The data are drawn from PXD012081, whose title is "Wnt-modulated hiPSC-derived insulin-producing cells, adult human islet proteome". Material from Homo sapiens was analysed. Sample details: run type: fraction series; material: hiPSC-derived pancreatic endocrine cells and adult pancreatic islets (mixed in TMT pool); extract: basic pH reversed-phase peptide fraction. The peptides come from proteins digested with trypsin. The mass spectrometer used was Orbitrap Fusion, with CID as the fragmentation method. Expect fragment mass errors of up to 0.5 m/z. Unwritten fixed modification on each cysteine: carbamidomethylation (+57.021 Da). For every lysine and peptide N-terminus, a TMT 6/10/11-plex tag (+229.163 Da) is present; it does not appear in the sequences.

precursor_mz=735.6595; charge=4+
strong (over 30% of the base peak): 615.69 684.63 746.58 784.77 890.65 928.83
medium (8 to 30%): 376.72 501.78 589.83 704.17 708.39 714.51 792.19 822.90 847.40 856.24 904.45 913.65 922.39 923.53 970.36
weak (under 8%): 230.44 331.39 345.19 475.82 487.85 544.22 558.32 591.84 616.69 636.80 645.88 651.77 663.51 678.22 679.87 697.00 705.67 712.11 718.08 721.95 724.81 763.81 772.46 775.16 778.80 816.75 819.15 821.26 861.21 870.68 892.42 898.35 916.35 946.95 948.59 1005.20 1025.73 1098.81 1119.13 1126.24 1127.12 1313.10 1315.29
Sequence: TKPSELDQGKYDADDNVK
Assignment confidence: 99%
Modified residues: only the fixed ones; Formula: C117[13C]16H215N27[15N]4O42; Mass error: +1.0 ppm; Bonds covered: 10 of 17; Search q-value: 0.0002; Order not fixed by the main ion series: K2-E5, K10-D12, A13-D15
Peaks accounted for: 331.39 = b1+, 376.72 = y1+, 501.78 = b5++, 589.83 = y3+, 615.69 = b7++, 708.39 = b9++, 763.81 = y9++, 784.77 = b15+++, 792.19 = y10++, 822.90 = b16+++, 847.40 = y11-H2O++, 856.24 = y11++, 890.65 = y6+, 913.65 = y12++, 970.36 = y13++